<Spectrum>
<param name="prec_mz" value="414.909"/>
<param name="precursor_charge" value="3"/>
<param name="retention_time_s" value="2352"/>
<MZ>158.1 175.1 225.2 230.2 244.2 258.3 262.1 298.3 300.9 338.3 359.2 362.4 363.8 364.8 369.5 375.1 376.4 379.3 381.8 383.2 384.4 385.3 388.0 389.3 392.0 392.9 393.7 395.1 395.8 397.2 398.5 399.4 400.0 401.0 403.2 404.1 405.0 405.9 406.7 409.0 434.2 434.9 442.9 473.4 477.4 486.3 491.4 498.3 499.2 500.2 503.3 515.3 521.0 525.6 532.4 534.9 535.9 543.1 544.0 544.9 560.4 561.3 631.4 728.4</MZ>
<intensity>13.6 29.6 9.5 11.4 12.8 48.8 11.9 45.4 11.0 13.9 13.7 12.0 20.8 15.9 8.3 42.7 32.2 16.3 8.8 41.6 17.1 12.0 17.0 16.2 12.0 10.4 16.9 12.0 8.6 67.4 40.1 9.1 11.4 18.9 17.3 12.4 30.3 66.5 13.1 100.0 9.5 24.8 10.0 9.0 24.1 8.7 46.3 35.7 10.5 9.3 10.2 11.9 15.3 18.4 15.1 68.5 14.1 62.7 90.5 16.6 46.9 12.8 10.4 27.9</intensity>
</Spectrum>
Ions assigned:
y1 +R: 175.1
y2 +S: 262.1
y3 +L: 375.1
y4 +Q: 503.3
y5 +G: 560.4
y6 +A: 631.4
y7 +P: 728.4
y8++ +R: 442.9
b1 +(tmt)-E: 359.2
b2 +R: 515.3
b2++: 258.3
b6++: 434.9
b7++ +L: 491.4
b8++ +S: 534.9
p-H2O+++: 409.0
y5 M+1: 561.3
Hits:
1) (tmt)-ERPAGQLSR, 0.99
PTMs: a TMT 6/10/11-plex tag on the N-terminus
Molecular formula: C49[13C]4H92N17[15N]O16
Theoretical neutral mass: 1241.7043 Da
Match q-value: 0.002
Protein match: Segment polarity protein dishevelled homolog DVL-1 (DVL1, O14640)
Residues: 618-626
Protein's organism: Homo sapiens

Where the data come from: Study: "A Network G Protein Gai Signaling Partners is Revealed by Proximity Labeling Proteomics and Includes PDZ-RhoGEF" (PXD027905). Species sampled: Homo sapiens. Peptides were produced with trypsin as the protease. Peptides were fragmented with CID and the spectra were recorded on Orbitrap Fusion. MS2 resolution: low (0.5 m/z tolerance).